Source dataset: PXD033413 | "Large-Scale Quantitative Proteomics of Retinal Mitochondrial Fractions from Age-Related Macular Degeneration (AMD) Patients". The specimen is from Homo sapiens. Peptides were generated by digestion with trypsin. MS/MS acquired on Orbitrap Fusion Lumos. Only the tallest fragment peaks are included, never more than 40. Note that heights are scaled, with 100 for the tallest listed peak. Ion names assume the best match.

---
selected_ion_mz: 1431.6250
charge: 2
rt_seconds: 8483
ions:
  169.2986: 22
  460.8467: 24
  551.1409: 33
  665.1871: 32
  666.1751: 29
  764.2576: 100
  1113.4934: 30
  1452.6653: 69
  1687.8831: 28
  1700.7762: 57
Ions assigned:
- 551.1409: b(4)
- 665.1871: b(5)
- 764.2576: b(6)
- 1113.4934: y(10)
- 1452.6653: y(13)
- 1700.7762: y(15)
Proposed sequence: C(pyrocam)DYENVPTTVFTPLEYGAC(cam)GLSEEK [0.35] / something unlisted [0.65]